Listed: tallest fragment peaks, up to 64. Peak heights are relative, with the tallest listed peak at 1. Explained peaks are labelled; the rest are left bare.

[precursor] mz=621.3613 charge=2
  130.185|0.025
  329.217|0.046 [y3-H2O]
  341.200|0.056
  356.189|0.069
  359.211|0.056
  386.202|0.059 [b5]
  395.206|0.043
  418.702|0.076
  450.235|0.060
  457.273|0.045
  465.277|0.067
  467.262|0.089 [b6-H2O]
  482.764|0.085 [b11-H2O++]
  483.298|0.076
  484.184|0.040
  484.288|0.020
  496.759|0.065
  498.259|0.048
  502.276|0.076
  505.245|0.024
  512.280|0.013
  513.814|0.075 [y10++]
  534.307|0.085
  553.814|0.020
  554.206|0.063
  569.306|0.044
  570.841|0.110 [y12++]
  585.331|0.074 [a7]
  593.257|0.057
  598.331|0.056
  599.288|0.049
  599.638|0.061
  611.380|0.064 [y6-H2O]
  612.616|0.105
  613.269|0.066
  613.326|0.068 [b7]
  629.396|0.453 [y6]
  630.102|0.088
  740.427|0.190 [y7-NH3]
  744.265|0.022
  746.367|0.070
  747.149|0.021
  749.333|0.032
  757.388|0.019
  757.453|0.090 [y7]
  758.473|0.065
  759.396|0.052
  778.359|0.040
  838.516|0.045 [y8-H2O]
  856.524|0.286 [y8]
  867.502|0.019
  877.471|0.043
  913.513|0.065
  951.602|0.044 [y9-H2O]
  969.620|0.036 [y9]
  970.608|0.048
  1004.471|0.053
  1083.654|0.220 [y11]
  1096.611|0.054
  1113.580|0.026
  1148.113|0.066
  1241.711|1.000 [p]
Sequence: TGGGLVQPGKSLK (99%)
Mods: none; Chemical formula: C54H96N16O17; Theoretical neutral mass: 1240.7139 Da; Mass error: -4.7 ppm; Intensity explained: 57%; Bonds covered: 7 of 12; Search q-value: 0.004; Cleavage: one end was not made by the enzyme

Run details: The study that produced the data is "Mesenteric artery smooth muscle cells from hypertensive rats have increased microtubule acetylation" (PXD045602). Source organism: Rattus norvegicus. Recorded for this sample: material: mesenteric artery; extract: anti-acetylated tubulin immunoprecipitation, trypsin and Glu-C digest. For digestion, trypsin was used. The spectra were recorded on timsTOF Pro. The peak lists were processed by MaxQuant, which moves fragments of known charge to their 1+ m/z.